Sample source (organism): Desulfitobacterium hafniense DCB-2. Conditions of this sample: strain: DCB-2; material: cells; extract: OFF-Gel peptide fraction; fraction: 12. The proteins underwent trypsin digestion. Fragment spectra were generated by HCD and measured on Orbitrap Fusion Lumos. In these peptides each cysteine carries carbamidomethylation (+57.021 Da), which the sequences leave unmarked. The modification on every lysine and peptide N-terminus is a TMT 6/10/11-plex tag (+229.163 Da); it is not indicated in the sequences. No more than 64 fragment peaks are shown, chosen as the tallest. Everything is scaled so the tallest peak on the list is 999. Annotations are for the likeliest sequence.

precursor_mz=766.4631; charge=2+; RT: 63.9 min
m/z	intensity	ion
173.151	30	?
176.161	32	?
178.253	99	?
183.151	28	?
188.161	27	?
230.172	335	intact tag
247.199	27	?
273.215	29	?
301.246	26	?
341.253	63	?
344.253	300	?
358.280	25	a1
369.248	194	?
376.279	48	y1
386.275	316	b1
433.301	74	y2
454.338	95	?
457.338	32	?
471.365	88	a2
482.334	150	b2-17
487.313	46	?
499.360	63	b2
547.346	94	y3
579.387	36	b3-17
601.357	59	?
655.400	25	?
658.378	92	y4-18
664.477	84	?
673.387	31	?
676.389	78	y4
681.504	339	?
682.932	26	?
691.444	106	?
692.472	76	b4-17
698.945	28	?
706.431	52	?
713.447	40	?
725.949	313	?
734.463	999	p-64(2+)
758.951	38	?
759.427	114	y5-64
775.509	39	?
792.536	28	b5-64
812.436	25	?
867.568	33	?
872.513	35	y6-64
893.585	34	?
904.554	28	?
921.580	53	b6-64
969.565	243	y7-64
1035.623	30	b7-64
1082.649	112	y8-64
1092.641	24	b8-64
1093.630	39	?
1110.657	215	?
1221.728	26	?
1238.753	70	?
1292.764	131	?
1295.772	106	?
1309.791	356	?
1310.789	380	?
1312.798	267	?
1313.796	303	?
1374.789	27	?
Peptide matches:
#1 RLPIM(ox)ENGK 99%
PTMs: oxidation on M5
Formula: C61[13C]8H120N16[15N]2O18S
Precursor error: +10.4 ppm
Backbone bonds with an ion: 6 of 8
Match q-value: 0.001
Protein match: Putative signal transduction protein with CBS domains (Dhaf_1032, B8FZL8)
Protein positions: 124-132
Organism: Desulfitobacterium hafniense
Precursor neutral mass: 1530.912 Da
Stretches of unproven order: P3-M5